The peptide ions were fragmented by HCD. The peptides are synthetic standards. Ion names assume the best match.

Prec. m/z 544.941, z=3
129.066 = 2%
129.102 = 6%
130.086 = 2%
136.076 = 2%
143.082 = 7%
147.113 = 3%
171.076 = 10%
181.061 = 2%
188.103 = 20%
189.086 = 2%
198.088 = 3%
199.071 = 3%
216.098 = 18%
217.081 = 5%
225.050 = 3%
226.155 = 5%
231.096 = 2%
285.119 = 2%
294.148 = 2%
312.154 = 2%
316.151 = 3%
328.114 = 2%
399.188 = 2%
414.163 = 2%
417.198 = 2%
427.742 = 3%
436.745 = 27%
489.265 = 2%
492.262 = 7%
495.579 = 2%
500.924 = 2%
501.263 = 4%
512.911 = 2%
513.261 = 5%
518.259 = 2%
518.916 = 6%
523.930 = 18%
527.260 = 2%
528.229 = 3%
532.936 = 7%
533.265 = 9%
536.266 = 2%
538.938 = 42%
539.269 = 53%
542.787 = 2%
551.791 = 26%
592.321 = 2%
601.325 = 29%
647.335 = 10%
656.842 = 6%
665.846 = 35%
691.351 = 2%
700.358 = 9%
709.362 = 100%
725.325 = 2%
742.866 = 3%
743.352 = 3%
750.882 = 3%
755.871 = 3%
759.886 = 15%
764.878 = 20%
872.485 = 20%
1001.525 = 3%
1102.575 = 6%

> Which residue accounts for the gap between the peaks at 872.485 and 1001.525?
It works out to 129.040, which fits glutamate (E) (residue mass 129.043).

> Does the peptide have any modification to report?
No, there is none to report.

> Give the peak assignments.
y(1) +K at 147.113; y(5) at 489.265; y(7) +TG at 647.335; y(9) +PK at 872.485; y(9)++ at 436.745; y(10) +E at 1001.525; y(10)++ at 501.263; y(11) +T at 1102.575; y(11)++ at 551.791; y(12)++ +V at 601.325; y(13)++ +E at 665.846; y(14)++ +S at 709.362; y(15)++ +T at 759.886; b(2) +NT at 216.098; y(1)-H2O at 129.102; y(1)-NH3 at 130.086; y(9)-H2O++ at 427.742; y(10)-H2O++ at 492.262; y(11)-H2O++ at 542.787; y(12)-H2O++ at 592.321; y(13)-H2O++ at 656.842; y(14)-H2O++ at 700.358; y(15)-H2O++ at 750.882; b(2)-H2O at 198.088; b(2)-NH3 at 199.071; b(3)-H2O at 285.119; b(4)-H2O at 414.163; a(2) at 188.103; precursor-H2O+++ at 538.938; precursor-NH3+++ at 539.269; int TS-H2O at 171.076; int TS at 189.086; int SE at 217.081; int PK at 226.155; int TE at 231.096; int SEV at 316.151; int TSEV at 417.198

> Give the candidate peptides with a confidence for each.
  NTSEVTEPKTGPSGTK | almost certain

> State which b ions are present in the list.
b2.

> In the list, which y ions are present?
y1, y5, y7, y9, y10, y11, y12, y13, y14 and y15.

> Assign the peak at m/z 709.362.
At m/z 709.362 the ion is y(14)++, which denotes the last 14 residues (SEVTEPKTGPSGTK), charge 2+.

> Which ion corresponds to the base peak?
The ion at m/z 709.362 is y(14)++, corresponding to the last 14 residues (SEVTEPKTGPSGTK), charge 2+.